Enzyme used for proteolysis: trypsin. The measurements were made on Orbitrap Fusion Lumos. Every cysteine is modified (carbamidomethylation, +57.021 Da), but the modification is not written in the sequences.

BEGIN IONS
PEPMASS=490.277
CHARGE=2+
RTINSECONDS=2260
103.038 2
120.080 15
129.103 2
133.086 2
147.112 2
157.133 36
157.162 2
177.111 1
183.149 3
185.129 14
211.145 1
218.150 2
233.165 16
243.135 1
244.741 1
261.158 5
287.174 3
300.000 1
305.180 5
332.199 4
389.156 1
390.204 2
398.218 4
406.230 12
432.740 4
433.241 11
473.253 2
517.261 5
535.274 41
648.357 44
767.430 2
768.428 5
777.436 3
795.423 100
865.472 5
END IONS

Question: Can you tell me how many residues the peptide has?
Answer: Residue count: 9.

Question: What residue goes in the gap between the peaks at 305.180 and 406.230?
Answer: The gap amounts to 101.050; the matching residue is threonine (T) at residue mass 101.048.

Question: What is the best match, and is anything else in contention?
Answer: ALFIETSAK, very strong, 99%

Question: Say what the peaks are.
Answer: 120.080 [imm. F], 129.103 [y1-18], 147.112 [y1], 157.133 [a2], 185.129 [b2], 218.150 [y2], 233.165 [int(LF-28)], 243.135 [int(IE)], 261.158 [int(LF)], 287.174 [y3-18], 305.180 [y3], 332.199 [b3], 390.204 [int(FIE)], 398.218 [y7^2], 406.230 [y4], 517.261 [y5-18], 535.274 [y5], 648.357 [y6], 795.423 [y7]

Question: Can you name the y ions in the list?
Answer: y1, y2, y3, y4, y5, y6 and y7.

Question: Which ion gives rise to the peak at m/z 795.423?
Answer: The signal at m/z 795.423 corresponds to y7, namely the last 7 residues (FIETSAK), charge 1+.

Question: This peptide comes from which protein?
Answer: Rab-related protein 4 (Rab18, O18337), residues 141 to 149.

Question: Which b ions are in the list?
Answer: b2 and b3.